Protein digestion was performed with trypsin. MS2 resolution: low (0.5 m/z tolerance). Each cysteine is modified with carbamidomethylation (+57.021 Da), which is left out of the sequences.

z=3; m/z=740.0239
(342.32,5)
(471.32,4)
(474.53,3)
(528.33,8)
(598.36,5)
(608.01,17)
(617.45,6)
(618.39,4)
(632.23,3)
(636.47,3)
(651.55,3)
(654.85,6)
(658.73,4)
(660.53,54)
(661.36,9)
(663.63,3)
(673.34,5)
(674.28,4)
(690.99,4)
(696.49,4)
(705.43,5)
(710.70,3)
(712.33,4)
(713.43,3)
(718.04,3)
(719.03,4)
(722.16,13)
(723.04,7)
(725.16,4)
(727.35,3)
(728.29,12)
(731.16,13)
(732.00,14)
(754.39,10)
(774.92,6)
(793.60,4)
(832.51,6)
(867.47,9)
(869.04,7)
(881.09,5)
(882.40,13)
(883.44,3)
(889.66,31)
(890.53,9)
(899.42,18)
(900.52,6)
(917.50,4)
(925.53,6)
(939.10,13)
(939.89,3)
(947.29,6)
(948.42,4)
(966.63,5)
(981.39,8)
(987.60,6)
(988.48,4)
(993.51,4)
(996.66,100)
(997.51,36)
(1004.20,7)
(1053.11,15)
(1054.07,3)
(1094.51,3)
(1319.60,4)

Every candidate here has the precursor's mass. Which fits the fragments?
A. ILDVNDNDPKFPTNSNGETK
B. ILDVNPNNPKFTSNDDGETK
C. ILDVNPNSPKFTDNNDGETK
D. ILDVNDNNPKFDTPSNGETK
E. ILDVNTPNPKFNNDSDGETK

A, which is ILDVNDNDPKFPTNSNGETK. Matched b and y ion counts: 15 for A, 7 for B, 8 for C, 12 for D and 8 for E.

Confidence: 0.99
Annotation: y10 1094.51, y12 1319.60, y12^2 660.53, y13^2 718.04, y14^2 774.92, y16^2 889.66, y17^2 939.10, y18^2 996.66, y19^2 1053.11, b3 342.32, b8 899.42, b11^2 636.47, b8-NH3 882.40, b8-NH3+i 883.44, b8+i 900.52